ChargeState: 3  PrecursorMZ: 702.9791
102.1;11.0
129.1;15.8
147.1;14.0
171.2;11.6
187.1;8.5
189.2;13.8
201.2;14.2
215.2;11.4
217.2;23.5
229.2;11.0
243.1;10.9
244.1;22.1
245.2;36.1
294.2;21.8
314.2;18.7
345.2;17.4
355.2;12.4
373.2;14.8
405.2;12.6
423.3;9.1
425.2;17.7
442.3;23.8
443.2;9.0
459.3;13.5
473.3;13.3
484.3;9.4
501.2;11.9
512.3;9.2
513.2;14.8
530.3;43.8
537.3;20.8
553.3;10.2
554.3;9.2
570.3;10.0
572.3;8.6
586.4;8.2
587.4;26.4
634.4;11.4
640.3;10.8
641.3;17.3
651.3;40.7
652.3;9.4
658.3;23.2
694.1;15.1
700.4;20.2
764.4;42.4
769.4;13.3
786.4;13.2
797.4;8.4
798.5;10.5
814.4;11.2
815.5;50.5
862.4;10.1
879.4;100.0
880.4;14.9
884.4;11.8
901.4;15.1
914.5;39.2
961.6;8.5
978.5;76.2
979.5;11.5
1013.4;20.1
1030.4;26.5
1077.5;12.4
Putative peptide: SEQNAQGADEVVDLNNEM[Oxidation]K
Probability correct: 99%
Competing matches: nothing close
PTMs: oxidation on M18
Molecular formula: C83H135N25O37S
Calculated monoisotopic mass: 2105.9171 Da
Cleavages seen: 16 of 18
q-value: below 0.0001
Neutral mass: 2105.915 Da
Order not shown by the fragments: S1-E2, G7-A8
Peaks accounted for: 129.1 (y1-H2O), 147.1 (y1), 189.2 (a2), 217.2 (b2), 294.2 (y2), 345.2 (b3), 405.2 (y3-H2O), 423.3 (y3), 442.3 (b9-H2O++ or b4-NH3), 459.3 (b4), 512.3 (b5-H2O), 513.2 (b5-NH3), 530.3 (b5), 537.3 (y4), 640.3 (b6-H2O), 641.3 (b6-NH3), 651.3 (y5), 652.3 (y5 isotope), 658.3 (b6), 764.4 (y6), 786.4 (b8), 862.4 (y7-NH3), 879.4 (y7), 880.4 (y7 isotope), 901.4 (b9), 978.5 (y8), 979.5 (y8 isotope), 1030.4 (b10), 1077.5 (y9)

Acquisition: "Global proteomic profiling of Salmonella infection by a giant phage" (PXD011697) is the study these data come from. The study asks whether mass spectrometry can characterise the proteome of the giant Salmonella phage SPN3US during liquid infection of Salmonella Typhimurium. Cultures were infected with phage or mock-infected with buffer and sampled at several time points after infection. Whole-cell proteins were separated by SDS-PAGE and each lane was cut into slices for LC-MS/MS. Experimental condition: organism: Salmonella enterica serovar Typhimurium; material: cells; medium: M9CA medium with glucose. Protein cleavage by trypsin. Tandem mass spectra were obtained on Orbitrap Fusion Lumos. Low-resolution MS/MS; allow 0.5 m/z on fragment masses.